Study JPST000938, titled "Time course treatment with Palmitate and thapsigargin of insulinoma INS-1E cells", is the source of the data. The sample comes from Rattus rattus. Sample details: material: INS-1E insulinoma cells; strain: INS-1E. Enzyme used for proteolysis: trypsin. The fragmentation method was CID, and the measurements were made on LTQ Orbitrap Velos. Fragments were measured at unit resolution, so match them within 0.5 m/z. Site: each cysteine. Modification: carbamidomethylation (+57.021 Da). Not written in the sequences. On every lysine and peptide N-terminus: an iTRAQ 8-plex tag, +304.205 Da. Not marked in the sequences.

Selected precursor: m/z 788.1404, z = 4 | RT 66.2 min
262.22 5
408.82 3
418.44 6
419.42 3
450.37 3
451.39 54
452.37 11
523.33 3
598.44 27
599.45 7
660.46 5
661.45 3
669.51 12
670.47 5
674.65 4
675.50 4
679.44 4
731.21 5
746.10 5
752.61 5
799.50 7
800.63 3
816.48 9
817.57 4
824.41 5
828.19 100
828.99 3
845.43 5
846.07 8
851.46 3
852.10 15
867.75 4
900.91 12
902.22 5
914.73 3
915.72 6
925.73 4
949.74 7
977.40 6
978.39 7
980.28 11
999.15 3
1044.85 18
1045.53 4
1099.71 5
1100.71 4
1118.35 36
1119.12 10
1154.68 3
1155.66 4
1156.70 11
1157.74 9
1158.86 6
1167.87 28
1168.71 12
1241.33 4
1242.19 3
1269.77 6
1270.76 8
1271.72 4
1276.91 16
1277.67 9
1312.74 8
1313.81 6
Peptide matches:
#1 FAM(ox)EPEEFDSDALREFVM(ox)AFK, firm, 99%
Modifications: oxidation on M3 and oxidation on M18; Molecular formula: C128[13C]14H213N31[15N]2O43S2; Theoretical neutral mass: 3148.5347 Da; Precursor neutral mass: 3148.532 Da
Peak assignments: 451.39 is y1, 1118.35 is b16^2, 1167.87 is b17^2 or y17-NH3^2, 598.44 is y2, 1044.85 is b15^2, 1276.91 is b19^2, 669.51 is y3, 980.28 is b14^2, 816.48 is y4, 599.45 is y2 iso1, 915.72 is y5, 845.43 is b12^2, 867.75 is y12^2, 817.57 is y4 iso1, 523.33 is b2, 1154.68 is b7, 408.82 is y4^2